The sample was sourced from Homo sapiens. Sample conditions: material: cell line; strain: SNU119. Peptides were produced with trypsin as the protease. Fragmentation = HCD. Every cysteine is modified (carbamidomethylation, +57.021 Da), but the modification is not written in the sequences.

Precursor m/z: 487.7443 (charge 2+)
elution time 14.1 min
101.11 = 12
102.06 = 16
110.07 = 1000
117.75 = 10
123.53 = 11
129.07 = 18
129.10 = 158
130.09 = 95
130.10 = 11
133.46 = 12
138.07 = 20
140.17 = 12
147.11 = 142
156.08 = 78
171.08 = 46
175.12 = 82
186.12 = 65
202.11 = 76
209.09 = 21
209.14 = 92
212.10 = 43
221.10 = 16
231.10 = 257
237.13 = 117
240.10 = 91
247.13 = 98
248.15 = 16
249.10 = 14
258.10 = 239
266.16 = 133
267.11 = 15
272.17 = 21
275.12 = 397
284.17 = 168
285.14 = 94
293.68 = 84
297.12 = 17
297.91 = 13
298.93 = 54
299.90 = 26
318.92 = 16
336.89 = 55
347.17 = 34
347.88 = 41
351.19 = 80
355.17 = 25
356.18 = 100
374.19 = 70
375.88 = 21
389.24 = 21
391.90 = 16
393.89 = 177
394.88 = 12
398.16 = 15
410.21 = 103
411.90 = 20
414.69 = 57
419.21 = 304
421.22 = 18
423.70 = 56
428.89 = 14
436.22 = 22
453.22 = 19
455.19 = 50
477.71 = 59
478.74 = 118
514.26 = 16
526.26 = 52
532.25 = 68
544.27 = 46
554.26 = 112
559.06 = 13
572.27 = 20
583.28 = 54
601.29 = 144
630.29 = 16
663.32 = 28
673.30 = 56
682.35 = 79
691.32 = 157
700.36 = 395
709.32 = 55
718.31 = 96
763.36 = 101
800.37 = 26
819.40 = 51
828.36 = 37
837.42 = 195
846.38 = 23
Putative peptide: HHVSTEHK 0.99
Chemical formula: C41H63N15O13; Calculated mass: 973.4730 Da; Mass error: +1.1 ppm; Cleavages seen: 6 of 7; From protein: Zinc finger and BTB domain-containing protein 10 (ZBTB10, Q96DT7); Protein's organism: Homo sapiens; Measured neutral mass: 973.474 Da; Stretches of unproven order: T5-E6
Peaks accounted for: 101.11 -> Imm-K; 102.06 -> Imm-E; 110.07 -> Imm-H; 129.10 -> y1-H2O+; 130.09 -> y1-NH3+; 147.11 -> y1+; 209.14 -> HV-CO internal; 231.10 -> TE internal; 237.13 -> HV internal; 247.13 -> a2+; 249.10 -> EH-H2O internal; 266.16 -> y2-H2O+; 267.11 -> EH internal; 275.12 -> b2+; 284.17 -> y2+; 356.18 -> b3-H2O+; 374.19 -> b3+; 410.21 -> y7-H2O++; 414.69 -> b7++; 419.21 -> y7++; 478.74 -> prec-H2O++; 514.26 -> y4+; 544.27 -> b5-H2O+; 583.28 -> y5-H2O+; 601.29 -> y5+; 663.32 -> a6+; 673.30 -> b6-H2O+; 682.35 -> y6-H2O+; 691.32 -> b6+; 700.36 -> y6+; 819.40 -> y7-H2O+; 828.36 -> b7+; 837.42 -> y7+